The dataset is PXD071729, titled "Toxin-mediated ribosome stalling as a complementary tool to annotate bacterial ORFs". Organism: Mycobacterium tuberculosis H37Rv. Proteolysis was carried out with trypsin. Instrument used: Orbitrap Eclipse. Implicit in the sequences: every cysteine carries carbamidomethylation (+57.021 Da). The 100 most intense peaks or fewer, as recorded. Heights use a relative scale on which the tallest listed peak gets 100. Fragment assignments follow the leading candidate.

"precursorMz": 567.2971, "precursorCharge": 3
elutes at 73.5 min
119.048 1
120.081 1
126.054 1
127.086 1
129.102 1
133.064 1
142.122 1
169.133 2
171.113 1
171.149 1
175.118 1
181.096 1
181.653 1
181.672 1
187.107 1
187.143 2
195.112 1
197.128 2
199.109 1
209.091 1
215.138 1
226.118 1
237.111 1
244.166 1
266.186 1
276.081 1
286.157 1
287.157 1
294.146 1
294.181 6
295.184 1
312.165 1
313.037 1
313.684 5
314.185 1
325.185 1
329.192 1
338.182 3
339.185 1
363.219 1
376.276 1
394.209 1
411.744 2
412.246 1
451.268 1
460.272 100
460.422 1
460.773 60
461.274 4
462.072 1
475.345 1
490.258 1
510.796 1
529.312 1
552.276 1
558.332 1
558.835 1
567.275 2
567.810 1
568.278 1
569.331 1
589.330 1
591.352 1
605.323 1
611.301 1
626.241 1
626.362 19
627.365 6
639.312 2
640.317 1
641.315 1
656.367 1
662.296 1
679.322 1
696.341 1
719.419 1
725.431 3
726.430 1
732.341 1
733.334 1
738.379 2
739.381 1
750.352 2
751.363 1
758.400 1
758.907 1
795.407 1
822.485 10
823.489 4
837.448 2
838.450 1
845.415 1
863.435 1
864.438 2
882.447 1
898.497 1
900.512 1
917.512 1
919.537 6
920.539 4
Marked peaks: 175.12 (y1) | 338.18 (y2) | 552.28 (y4) | 639.31 (y5) | 738.38 (y6) | 837.45 (y7) | 679.32 (b7) | 750.35 (b8) | 863.44 (b9) | 662.30 (b7-NH3) | 732.34 (b8-H2O) | 733.33 (b8-NH3) | 845.42 (b9-H2O) | 339.19 (y2 13C) | 640.32 (y5 13C) | 641.32 (y5 13C2) | 739.38 (y6 13C) | 838.45 (y7 13C)
ID: QHAVGADAIVVSVDYR, strong, 90%
PTMs: none; Molecular formula: C74H118N22O24; Theoretical neutral mass: 1698.8689 Da; Share of listed intensity explained: 7%; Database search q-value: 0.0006; Taxon: Mycobacterium tuberculosis; Measured neutral mass: 1698.869 Da; Residues whose order the peaks leave open: Q1-D7, V13-D14
Likely also present: LTPPVPSIPGR, charge 2, m/z 567.34; its peaks: 215.14 (b2) | 329.19 (y3) | 529.31 (y5) | 626.36 (y6) | 725.43 (y7) | 822.49 (y8) | 919.54 (y9)